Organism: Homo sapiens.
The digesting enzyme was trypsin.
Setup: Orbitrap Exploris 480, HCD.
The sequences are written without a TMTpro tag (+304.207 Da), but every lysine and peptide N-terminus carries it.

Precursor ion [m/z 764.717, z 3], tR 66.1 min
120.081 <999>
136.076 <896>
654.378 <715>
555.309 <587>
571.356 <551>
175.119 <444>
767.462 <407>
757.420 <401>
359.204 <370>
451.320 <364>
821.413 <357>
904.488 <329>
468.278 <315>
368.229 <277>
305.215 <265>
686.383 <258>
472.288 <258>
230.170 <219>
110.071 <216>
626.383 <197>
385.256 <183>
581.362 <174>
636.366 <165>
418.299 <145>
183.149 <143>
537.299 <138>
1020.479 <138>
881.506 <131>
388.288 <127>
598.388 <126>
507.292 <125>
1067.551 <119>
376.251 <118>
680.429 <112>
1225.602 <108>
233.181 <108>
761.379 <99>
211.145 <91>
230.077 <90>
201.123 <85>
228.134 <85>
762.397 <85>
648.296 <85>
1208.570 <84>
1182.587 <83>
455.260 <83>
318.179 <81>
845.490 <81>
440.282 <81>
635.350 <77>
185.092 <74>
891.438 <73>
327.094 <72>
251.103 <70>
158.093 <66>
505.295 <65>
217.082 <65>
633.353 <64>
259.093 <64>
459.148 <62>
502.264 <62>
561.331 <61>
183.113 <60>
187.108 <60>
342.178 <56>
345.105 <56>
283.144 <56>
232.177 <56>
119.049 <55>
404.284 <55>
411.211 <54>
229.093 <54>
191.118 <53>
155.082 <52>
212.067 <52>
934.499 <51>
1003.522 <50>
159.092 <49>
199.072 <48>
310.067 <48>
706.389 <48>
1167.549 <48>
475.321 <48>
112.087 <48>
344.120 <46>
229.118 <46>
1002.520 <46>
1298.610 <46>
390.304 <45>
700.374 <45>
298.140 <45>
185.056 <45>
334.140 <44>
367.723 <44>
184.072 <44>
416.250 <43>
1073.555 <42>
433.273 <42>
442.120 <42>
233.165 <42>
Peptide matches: {"YSVLNNDDYFADVSPLR": "99%"}
Mods: only the fixed ones
Formula: C97[13C]7H155N23[15N]2O33
Theoretical neutral mass: 2291.1395 Da
Intensity explained: 63%
Cleavages seen: 14 of 16
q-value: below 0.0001
Protein match: Lysine-rich nucleolar protein 1 (KNOP1, Q1ED39)
Residues: 29-45
Organism: Homo sapiens
Order not fixed by the main ion series: N6-D7, P15-L16
Labelled peaks: 175.119 (y1), 385.256 (y3), 472.288 (y4), 571.356 (y5), 686.383 (y6), 757.420 (y7), 904.488 (y8), 1067.551 (y9), 1182.587 (y10), 468.278 (b1), 555.309 (b2), 654.378 (b3), 767.462 (b4), 881.506 (b5), 1225.602 (b8), 158.093 (y1-NH3), 368.229 (y3-NH3), 455.260 (y4-NH3), 228.134 (y4-NH3++), 537.299 (b2-H2O), 636.366 (b3-H2O), 1208.570 (b8-NH3), 440.282 (a1), 626.383 (a3), 183.149 (internal PL-CO), 185.092 (internal SP), 187.108 (internal SV), 211.145 (internal PL), 229.093 (internal NN), 230.077 (internal ND), 334.140 (internal FAD), 342.178 (internal LNN), 344.120 (internal NND), 345.105 (internal NDD), 459.148 (internal NNDD), 112.087 (imm(R-NH3)), 120.081 (imm(F)), 136.076 (imm(Y)), 305.215 (tag ion)